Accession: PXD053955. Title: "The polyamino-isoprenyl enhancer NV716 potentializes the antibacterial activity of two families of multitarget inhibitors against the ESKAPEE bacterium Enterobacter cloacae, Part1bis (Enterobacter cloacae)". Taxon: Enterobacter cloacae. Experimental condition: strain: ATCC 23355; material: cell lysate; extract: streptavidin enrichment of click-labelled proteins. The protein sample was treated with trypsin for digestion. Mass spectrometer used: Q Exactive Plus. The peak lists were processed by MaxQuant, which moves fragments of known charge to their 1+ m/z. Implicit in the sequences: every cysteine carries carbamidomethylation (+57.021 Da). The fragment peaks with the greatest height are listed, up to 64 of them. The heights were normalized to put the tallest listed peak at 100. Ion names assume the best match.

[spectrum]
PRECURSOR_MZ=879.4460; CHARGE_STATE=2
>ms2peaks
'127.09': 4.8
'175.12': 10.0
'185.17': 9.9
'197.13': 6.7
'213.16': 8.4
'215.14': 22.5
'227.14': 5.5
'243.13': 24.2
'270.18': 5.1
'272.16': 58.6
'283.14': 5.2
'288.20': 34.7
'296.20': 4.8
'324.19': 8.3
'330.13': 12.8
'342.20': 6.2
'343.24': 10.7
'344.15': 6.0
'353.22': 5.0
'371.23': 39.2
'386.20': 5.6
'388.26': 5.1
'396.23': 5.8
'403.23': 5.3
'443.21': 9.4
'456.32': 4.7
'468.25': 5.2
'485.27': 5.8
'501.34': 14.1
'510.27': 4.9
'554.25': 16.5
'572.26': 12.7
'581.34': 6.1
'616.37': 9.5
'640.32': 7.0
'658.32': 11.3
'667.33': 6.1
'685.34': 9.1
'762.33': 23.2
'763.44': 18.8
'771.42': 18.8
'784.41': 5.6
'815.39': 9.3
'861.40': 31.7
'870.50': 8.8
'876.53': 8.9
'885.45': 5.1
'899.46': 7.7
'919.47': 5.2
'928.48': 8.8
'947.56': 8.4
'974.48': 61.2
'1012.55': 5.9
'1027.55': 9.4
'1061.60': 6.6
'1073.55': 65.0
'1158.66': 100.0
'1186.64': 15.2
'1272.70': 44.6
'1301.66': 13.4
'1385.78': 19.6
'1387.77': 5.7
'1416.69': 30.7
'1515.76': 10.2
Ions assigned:
175.12,y1
288.20,y2
403.23,y3
762.33,y6
861.40,y7
974.48,y8
1073.55,y9
1186.64,y10
1301.66,y11
1416.69,y12
1515.76,y13
243.13,b2
342.20,b3
572.26,b5
685.34,b6
784.41,b7
386.20,y3-NH3
324.19,b3-H2O
554.25,b5-H2O
667.33,b6-H2O
215.14,a2
185.17,int(LV-CO)
213.16,int(LV)
330.13,int(VDD)
344.15,int(DDI)
443.21,int(LVDD)
Best match: ELVDDIVLVS[Formyl]EDDIR (confidence 0.85)
Modified residues: formylation on S10
Backbone bonds with an ion: 11 of 14
Measured neutral mass: 1756.877 Da
Residues whose order the peaks leave open: E1-L2, S10-D12